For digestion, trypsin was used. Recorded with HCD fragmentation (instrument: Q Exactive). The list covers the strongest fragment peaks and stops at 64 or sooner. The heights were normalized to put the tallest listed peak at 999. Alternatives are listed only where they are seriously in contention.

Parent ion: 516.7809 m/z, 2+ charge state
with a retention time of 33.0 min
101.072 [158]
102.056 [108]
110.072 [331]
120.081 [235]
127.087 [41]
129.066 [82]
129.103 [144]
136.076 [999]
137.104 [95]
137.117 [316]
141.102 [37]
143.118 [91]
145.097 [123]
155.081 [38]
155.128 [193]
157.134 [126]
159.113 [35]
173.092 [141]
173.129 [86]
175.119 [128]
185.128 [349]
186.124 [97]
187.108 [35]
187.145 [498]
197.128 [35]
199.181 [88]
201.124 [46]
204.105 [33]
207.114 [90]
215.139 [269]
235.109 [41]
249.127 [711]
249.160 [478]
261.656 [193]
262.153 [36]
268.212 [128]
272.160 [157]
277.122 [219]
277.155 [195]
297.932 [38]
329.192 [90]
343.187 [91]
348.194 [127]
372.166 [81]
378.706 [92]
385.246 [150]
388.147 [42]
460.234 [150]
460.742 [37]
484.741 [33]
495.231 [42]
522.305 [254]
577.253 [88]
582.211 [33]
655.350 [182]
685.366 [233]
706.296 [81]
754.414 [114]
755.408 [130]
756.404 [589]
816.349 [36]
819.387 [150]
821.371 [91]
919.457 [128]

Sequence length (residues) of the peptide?
Residue count: 8.

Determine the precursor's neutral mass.
That works out to 1031.547 Da: (m/z − 1.00728) × 2.

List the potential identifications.
LYAYHLSR[Label:13C(6)15N(4)]
Certainty: 99%

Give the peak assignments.
  110.072 immonium H
  136.076 immonium Y
  173.129 int. LS-CO
  185.128 y1
  201.124 int. LS
  207.114 int. YA-CO
  235.109 int. YA
  249.160 a2
  261.656 y4 2+
  272.160 y2
  277.155 b2
  343.187 y5 2+
  348.194 b3
  372.166 int. AYH
  378.706 y6 2+
  385.246 y3
  460.234 y7 2+
  522.305 y4
  685.366 y5
  756.404 y6

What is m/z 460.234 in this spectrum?
You are looking at y7 2+ at m/z 460.234, which corresponds to the last 7 residues (YAYHLSR), charge 2+.

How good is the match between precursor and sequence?
Calculated m/z: 516.7787; error: +4.3 ppm.

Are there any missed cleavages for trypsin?
No missed sites.